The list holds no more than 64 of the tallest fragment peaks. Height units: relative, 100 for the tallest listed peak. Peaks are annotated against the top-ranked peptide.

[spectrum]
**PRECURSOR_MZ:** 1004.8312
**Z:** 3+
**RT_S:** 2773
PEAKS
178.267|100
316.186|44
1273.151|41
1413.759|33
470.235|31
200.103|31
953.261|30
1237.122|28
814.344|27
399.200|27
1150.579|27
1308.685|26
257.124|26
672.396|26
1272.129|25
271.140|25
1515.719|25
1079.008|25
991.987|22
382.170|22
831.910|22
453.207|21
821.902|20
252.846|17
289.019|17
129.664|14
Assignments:
316.186 y3
672.396 y6
1272.129 y25(2+)
271.140 b3
399.200 b4
470.235 b5
382.170 b4-NH3
453.207 b5-NH3
Ranking:
1) AAQQAASSSGQGQQAQTPTGIKDEKLDPLS: low, 60%
Precursor neutral mass: 3011.472 Da

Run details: Sample: Mus musculus. Experimental condition: material: testis; time: adult; extract: 80S ribosome (monosome) proteins. Digestion protease: trypsin. MS/MS on Orbitrap Fusion Lumos, fragmentation by HCD.